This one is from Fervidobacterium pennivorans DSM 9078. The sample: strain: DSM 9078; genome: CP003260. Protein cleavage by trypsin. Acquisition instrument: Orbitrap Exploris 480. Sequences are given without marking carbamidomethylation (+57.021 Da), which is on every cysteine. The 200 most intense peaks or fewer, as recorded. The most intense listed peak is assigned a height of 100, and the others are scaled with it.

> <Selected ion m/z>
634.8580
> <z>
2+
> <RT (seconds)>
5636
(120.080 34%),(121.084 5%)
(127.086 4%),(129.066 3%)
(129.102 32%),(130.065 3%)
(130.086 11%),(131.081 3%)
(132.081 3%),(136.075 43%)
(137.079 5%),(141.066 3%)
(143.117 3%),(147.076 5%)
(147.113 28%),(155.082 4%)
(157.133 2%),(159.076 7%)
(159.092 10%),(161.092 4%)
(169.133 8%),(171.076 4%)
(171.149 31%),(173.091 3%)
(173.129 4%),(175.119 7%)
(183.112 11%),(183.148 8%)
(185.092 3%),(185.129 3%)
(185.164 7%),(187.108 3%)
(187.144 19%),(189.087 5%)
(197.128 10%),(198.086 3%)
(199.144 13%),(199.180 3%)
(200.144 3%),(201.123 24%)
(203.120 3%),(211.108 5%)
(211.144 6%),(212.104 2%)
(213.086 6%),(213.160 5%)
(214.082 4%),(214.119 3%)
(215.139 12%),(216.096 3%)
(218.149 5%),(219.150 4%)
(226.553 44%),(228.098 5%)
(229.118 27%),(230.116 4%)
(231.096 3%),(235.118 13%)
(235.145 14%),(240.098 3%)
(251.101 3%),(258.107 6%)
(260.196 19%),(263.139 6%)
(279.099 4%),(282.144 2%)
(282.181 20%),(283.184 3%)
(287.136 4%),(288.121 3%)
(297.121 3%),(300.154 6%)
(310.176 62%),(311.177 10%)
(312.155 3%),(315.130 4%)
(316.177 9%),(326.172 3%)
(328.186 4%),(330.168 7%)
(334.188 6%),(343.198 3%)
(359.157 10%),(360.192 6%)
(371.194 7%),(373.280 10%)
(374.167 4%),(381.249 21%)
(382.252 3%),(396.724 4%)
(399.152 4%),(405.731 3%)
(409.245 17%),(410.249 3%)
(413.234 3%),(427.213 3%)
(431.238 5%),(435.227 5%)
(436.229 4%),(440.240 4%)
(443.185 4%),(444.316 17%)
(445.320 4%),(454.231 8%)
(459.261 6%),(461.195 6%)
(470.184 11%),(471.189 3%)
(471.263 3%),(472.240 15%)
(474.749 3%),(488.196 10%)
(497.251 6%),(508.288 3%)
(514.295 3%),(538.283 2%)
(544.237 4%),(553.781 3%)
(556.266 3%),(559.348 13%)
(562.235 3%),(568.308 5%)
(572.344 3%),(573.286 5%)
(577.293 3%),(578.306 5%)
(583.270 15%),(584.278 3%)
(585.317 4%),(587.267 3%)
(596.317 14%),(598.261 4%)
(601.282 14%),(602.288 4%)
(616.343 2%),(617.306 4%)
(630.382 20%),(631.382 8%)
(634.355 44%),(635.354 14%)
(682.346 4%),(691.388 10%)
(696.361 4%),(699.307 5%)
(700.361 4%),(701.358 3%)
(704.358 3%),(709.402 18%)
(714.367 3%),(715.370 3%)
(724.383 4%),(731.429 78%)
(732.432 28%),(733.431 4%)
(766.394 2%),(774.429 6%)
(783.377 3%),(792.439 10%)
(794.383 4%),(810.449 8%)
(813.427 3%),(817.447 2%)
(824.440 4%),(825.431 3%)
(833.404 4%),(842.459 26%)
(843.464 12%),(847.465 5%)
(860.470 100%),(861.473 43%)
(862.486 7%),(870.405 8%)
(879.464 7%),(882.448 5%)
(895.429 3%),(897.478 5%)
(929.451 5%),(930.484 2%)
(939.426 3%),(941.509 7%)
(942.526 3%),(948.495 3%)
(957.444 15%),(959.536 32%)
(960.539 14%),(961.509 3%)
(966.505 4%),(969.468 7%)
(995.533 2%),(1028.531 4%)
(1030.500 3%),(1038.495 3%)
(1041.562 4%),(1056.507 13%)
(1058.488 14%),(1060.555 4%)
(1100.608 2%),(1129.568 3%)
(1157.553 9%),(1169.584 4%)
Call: (pyro)-QVVVETADALIK
Match confidence: very strong, 99%
Calculated monoisotopic mass: 1267.7024 Da; Precursor error: -0.7 ppm; Intensity explained: 40%; From protein: Pyruvate, phosphate dikinase (Ferpe_0884, H9UBV4); Location: 725-736; Order taken from the database: Q1-V2
Assigned peaks: 129.102 (y1-H2O), 130.086 (y1-NH3), 147.113 (y1), 183.112 (a2), 211.108 (b2), 258.107 (ADA internal), 260.196 (y2), 282.181 (a3), 283.184 (a3 13C), 300.154 (DAL internal), 310.176 (b3), 311.177 (b3 13C), 312.155 (VET-H2O internal), 328.186 (VVE internal), 330.168 (VET internal), 359.157 (TADA internal), 371.194 (ADAL internal), 373.280 (y3), 381.249 (a4), 382.252 (a4 13C), 409.245 (b4), 410.249 (b4 13C), 444.316 (y4), 445.320 (y4 13C), 471.263 (y9-H2O^2), 538.283 (b5), 559.348 (y5), 630.382 (y6), 631.382 (y6 13C), 731.429 (y7), 732.432 (y7 13C), 733.431 (y7 13C2), 842.459 (y8-H2O), 843.464 (y8-H2O 13C), 860.470 (y8), 861.473 (y8 13C), 959.536 (y9), 960.539 (y9 13C)